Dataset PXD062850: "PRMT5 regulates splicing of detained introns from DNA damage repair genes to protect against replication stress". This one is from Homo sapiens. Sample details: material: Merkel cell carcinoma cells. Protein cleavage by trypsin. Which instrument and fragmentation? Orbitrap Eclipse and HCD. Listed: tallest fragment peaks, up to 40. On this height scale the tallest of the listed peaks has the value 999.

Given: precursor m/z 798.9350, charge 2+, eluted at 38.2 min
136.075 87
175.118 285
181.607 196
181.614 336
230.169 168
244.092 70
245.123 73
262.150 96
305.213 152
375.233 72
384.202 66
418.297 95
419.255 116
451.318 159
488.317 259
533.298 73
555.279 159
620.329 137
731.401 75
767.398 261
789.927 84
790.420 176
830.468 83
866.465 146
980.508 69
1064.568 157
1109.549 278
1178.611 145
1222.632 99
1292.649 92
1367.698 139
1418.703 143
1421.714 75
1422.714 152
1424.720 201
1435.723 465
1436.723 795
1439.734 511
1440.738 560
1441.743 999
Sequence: [TMTpro]-NNSFVNEIISR
Conf.: 99%
Molecular formula: C63[13C]7H114N18[15N]2O22; Calculated monoisotopic mass: 1595.8592 Da; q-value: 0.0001; Source protein: DNA mismatch repair protein Msh2 (MSH2, P43246); Observed mass: 1595.855 Da; Residues whose order the peaks leave open: none
Identified fragments: {"175.118": "y1", "245.123": "y2-17", "262.150": "y2", "305.213": "cleaved tag", "375.233": "y3", "419.255": "b1", "488.317": "y4", "533.298": "b2", "620.329": "b3", "731.401": "y6", "767.398": "b4", "789.927": "precursor-18^2", "790.420": "precursor-17^2", "830.468": "y7", "866.465": "b5", "980.508": "b6", "1064.568": "y9", "1109.549": "b7", "1178.611": "y10", "1222.632": "b8"}